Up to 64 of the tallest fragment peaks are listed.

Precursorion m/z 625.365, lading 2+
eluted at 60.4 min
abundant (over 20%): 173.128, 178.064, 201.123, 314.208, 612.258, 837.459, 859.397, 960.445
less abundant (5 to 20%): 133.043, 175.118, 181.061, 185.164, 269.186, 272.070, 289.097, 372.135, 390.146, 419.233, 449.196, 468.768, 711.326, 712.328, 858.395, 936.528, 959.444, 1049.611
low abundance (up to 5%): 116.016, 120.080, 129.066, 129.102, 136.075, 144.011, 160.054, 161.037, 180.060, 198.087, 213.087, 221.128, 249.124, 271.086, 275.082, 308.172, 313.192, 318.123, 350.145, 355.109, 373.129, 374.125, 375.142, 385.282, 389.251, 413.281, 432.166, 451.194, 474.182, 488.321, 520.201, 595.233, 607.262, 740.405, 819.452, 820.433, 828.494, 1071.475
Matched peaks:
175.118 → y1 +R
389.251 → y3 +IT
488.321 → y4 +V
313.192 → y5++ +H
740.405 → y6 +D
837.459 → y7 +P
419.233 → y7++
936.528 → y8 +V
468.768 → y8++
1049.611 → y9 +L
201.123 → b2 +SL
314.208 → b3 +L
819.452 → y7-H2O
820.433 → y7-NH3
173.128 → a2
213.087 → int(PD)
350.145 → int(PDH)
Assignment: SLLVPDHVITR
Confidence in the match: 0.99
Chemical formula: C56H96N16O16
Explained intensity: 47%
Cleavages seen: 8 of 10
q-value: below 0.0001
From protein: Adenylate kinase 4, mitochondrial (AK4, P27144)
Position in protein: 61-71
Observed mass: 1248.715 Da

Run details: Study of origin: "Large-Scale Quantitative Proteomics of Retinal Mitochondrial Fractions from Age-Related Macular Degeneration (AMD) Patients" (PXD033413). Organism: Homo sapiens. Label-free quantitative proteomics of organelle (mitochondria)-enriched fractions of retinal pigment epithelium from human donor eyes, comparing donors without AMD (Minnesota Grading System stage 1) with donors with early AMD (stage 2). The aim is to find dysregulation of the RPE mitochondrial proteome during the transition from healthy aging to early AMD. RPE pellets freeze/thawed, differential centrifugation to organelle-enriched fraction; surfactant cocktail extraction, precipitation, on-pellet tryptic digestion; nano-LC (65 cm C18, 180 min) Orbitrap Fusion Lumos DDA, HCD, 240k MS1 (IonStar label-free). Experimental condition: material: retinal pigment epithelium, organelle-enriched fraction; clinical group: no AMD (Minnesota Grading System stage 1). Peptides were produced with trypsin as the protease. Instrument | Orbitrap Fusion Lumos.